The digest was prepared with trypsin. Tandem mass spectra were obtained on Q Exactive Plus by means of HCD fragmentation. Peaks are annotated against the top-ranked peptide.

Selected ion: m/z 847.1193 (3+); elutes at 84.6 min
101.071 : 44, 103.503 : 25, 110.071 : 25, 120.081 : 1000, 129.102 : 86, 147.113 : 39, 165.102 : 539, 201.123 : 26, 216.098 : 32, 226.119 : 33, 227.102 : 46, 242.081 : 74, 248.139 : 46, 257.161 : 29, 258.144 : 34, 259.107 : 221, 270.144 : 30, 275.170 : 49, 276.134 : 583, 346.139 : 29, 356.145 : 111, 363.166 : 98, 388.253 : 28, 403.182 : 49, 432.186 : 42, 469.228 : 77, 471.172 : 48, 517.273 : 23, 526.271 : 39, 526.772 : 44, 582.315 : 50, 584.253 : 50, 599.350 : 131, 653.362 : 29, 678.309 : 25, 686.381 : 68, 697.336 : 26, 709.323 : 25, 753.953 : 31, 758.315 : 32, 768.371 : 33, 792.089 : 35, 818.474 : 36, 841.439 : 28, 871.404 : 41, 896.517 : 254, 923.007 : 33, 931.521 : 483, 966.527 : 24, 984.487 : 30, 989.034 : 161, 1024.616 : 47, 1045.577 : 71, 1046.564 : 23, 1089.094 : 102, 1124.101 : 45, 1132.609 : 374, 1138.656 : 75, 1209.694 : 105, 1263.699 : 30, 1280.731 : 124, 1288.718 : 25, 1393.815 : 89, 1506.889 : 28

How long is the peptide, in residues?
Residue count: 23.

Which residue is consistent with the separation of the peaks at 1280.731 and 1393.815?
Spacing 113.084 -> leucine or isoleucine (L/I), residue mass 113.084.

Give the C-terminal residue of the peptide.
K, that is, lysine.

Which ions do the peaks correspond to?
147.113: y1 +K
275.170: y2 +Q
388.253: y3 +L
599.350: y5 +PN
686.381: y6 +S
896.517: y8 +PL
1024.616: y9 +K
1138.656: y10 +N
1209.694: y11 +A
1280.731: y12 +A
1393.815: y13 +L
1506.889: y14 +I
753.953: y14(2+)
818.474: y15(2+) +E
931.521: y17(2+) +PE
989.034: y18(2+) +D
1045.577: y19(2+) +L
1089.094: y20(2+) +S
1132.609: y21(2+) +S
276.134: b2 +FQ
363.166: b3 +S
678.309: b6 +SLD
129.102: y1-H2O
257.161: y2-H2O
258.144: y2-NH3
1263.699: y12-NH3
923.007: y17-NH3(2+)
259.107: b2-NH3
346.139: b3-NH3
432.186: b4-H2O
248.139: a2
841.439: prec-NH3(3+)
201.123: int. SL
216.098: int. QS
227.102: int. PE
356.145: int. PEE
403.182: int. SSLD
469.228: int. PEEI
471.172: int. DPEE
582.315: int. PEEIL
101.071: imm Q
120.081: imm F

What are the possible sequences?
FQSSLDPEEILAANKPLSPNLQK
ID confidence: 0.99
Not ruled out: nothing close

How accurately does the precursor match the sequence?
m/z (calc) = 847.1183; error = +1.2 ppm.

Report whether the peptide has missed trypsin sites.
Missed sites: 0.

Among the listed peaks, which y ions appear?
y1, y2, y3, y5, y6, y8, y9, y10, y11, y12, y13, y14, y15, y17, y18, y19, y20 and y21.